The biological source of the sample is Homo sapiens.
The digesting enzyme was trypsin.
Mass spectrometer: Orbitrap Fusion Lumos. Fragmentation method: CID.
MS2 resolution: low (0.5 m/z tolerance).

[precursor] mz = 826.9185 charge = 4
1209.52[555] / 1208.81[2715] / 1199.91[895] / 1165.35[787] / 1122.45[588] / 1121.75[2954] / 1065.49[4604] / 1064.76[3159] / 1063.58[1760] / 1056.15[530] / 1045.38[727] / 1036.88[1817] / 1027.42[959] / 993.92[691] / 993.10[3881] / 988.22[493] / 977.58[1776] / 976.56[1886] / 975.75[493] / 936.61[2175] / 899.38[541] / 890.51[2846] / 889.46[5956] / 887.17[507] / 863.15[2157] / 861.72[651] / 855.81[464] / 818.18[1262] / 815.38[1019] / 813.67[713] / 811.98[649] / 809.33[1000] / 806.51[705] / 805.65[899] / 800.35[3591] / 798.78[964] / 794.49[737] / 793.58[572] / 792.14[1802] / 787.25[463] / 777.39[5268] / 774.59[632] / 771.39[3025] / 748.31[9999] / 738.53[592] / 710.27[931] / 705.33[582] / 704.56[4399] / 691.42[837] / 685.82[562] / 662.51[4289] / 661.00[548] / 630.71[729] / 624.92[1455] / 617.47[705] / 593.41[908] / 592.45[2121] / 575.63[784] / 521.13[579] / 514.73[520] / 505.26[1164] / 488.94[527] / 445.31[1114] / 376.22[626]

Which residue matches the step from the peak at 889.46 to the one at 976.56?
For a gap of 87.10, the match is serine (S), with residue mass 87.03.

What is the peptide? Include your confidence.
(tmt)-MQQNGHDPSSGVQEFISGISSPSLSEK(tmt)
Posterior probability: 99%

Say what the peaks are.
[(376.22, "y(1)"), (505.26, "y(2)"), (592.45, "y(3)"), (889.46, "y(6)"), (445.31, "y(6)(2+)"), (976.56, "y(7)"), (488.94, "y(7)(2+)"), (1063.58, "y(8)"), (661.00, "y(11)(2+)"), (798.78, "b(13)(2+)"), (863.15, "b(14)(2+)"), (936.61, "b(15)(2+)"), (993.10, "b(16)(2+)"), (1036.88, "b(17)(2+)"), (1065.49, "b(18)(2+)"), (1121.75, "b(19)(2+)"), (1208.81, "b(21)(2+)"), (771.39, "b(5)-17"), (1027.42, "b(17)-18(2+)"), (593.41, "y(3)+i"), (890.51, "y(6)+i")]

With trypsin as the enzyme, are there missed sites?
None present.